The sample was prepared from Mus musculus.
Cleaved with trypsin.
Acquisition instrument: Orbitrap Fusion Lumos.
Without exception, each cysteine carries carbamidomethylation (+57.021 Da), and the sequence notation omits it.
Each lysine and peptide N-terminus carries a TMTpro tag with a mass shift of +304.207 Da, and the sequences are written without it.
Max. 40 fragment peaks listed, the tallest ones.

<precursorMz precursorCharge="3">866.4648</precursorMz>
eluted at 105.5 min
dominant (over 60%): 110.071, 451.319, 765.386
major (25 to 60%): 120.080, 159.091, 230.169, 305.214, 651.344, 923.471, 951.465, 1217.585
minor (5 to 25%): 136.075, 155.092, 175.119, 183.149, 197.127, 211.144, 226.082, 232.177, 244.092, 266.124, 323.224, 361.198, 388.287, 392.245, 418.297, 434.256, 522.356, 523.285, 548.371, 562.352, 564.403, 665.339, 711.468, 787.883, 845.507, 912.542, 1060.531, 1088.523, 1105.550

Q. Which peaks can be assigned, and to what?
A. {"y1": 451.319, "y2": 564.403, "y3": 711.468, "y5": 912.542, "b1": 392.245, "b2": 523.285, "b3": 651.344, "b4": 765.386, "b5": 951.465, "b6": 1088.523, "b8²⁺": 665.339, "a5": 923.471, "a6": 1060.531, "internal EN-H2O": 226.082, "internal EN": 244.092, "internal HQ": 266.124, "Imm-H": 110.071, "Imm-F": 120.080, "Imm-W": 159.091, "tag ion": 305.214}

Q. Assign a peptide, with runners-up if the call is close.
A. SMQNWHQLENLSNFIK
Certainty: very strong, 99%